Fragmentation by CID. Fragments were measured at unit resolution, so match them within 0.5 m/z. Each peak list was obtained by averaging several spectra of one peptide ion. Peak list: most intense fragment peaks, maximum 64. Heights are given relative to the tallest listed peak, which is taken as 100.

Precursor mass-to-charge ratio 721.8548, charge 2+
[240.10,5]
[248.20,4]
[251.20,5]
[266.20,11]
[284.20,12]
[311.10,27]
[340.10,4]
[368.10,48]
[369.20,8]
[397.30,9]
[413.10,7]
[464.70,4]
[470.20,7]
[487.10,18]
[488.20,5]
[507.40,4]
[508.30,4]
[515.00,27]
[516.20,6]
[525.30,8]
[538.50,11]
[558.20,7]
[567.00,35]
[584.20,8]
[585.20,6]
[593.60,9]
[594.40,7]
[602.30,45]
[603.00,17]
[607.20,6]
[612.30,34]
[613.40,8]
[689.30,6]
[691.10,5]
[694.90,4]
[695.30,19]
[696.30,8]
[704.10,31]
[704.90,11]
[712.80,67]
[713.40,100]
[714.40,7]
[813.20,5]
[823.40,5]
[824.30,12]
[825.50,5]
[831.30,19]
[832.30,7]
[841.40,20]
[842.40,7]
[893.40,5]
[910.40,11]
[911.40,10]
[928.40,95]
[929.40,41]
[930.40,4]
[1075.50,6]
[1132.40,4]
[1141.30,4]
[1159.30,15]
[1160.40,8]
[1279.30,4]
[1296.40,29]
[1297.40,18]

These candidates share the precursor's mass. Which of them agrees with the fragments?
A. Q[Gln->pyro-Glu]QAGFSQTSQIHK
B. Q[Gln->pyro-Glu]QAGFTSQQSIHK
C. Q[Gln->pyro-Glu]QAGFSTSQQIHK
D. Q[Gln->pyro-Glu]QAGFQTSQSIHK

A, that is, Q[Gln->pyro-Glu]QAGFSQTSQIHK. Matched b and y ions by option: 20 for A, 17 for B, 17 for C and 17 for D.

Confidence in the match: very strong, 99%
Explained peaks:
240.10,b2
266.20,y2-H2O
284.20,y2
311.10,b3
340.10,a4
368.10,b4
369.20,b4 isotope
397.30,y3
464.70,y8++
487.10,a5
525.30,y4
538.50,y9++
567.00,y10++
584.20,b6-H2O
602.30,b6 or y11++
612.30,y5
613.40,y5 isotope
695.30,y6-H2O
712.80,precursor-H2O++
823.40,y7-H2O
824.30,y7-NH3
831.30,b8
832.30,b8 isotope
841.40,y7
842.40,y7 isotope
910.40,y8-H2O
928.40,y8
929.40,y8 isotope
1075.50,y9
1132.40,y10
1296.40,b12
1297.40,b12 isotope